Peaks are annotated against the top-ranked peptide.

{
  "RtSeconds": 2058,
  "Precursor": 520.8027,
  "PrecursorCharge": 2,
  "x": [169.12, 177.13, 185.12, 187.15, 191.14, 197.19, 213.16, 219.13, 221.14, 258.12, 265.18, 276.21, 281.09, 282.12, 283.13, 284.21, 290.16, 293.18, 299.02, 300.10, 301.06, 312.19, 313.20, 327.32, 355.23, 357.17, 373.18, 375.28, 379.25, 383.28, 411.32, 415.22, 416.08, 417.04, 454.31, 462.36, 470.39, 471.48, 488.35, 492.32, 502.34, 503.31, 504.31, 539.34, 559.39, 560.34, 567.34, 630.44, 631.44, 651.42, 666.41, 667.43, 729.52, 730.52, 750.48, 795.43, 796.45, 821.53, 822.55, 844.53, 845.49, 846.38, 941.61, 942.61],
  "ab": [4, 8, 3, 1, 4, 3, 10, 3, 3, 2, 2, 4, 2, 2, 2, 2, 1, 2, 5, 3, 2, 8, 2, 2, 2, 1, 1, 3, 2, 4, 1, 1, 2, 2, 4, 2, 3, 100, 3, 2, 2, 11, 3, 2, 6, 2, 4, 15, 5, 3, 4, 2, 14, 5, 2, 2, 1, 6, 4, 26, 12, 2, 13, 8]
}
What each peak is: 169.12 a_2, 197.19 b_2, 258.12 y_2-18, 276.21 y_2, 312.19 b_3, 375.28 y_3, 383.28 a_4, 454.31 a_5, 470.39 y_4-18, 471.48 y_9^2, 488.35 y_4, 559.39 y_5, 560.34 y_5+i, 630.44 y_6, 631.44 y_6+i, 666.41 b_7, 667.43 b_7+i, 729.52 y_7, 730.52 y_7+i, 844.53 y_8, 845.49 y_8+i, 941.61 y_9, 942.61 y_9+i
Ranked matches:
1) VPDVAALVEK	99%
PTMs: none; Bonds covered: 8 of 9; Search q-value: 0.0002; Precursor neutral mass: 1039.591 Da; Residues whose order the peaks leave open: E9-K10

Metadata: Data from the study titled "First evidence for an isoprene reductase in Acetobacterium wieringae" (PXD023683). Experimental condition: organism: enrichment culture (Acetobacterium wieringae and Comamonas sp.); material: cells; medium: H2/bicarbonate minimal medium; treatment: no isoprene; time: 10 days. Protease used: trypsin. Instrument: Orbitrap Fusion Lumos (fragmentation by HCD). The fragment scans are low resolution (about ±0.5 m/z).